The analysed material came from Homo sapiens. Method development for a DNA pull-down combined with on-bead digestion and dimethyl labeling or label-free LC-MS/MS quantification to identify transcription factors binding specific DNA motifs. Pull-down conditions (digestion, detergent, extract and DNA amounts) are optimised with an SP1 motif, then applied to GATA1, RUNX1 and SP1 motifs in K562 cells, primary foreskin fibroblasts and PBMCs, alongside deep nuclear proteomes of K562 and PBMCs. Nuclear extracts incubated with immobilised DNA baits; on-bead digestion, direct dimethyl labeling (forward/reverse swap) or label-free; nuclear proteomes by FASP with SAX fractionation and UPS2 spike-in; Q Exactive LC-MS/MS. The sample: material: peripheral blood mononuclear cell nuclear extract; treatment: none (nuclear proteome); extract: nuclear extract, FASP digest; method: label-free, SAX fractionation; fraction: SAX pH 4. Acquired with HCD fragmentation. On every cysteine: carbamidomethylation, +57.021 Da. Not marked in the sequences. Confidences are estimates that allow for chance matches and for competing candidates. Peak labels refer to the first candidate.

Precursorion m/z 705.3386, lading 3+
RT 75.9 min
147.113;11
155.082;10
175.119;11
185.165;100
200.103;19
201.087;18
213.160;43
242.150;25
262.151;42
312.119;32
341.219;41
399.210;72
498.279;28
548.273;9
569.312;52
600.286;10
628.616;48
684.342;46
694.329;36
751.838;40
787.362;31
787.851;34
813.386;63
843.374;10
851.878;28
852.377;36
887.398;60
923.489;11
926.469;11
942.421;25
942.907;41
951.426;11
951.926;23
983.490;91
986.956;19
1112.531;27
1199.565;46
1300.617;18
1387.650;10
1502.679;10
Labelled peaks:
y1 175.119
y2 262.151
y3 399.210
y4 498.279
y5 569.312
y6 684.342
y7 813.386
y8 926.469
y9 983.490
y10 1112.531
y11 1199.565
y11++ 600.286
y12 1300.617
y13 1387.650
y13++ 694.329
y14 1502.679
y14++ 751.838
y15++ 787.362
y16++ 851.878
y17++ 887.398
y18++ 951.426
b2 213.160
b3 341.219
y16-NH3++ 843.374
y18-H2O++ 942.421
y18-NH3++ 942.907
a2 185.165
int(QA) 200.103
int(AE) 201.087
int(LQ) 242.150
y16++ isotope 852.377
y18++ isotope 951.926
Likeliest peptide: VLQAEADSTSEGLEDAVHSR
Confidence in the match: 0.99
PTMs: none | Formula: C86H140N26O36 | Calculated mass: 2112.9924 Da | Precursor error: +0.8 ppm | Backbone bonds with an ion: 18 of 19 | From protein: Inverted formin-2 (INF2, Q27J81) | Location: 1140-1159 | Organism: Homo sapiens | Stretches of unproven order: V1-L2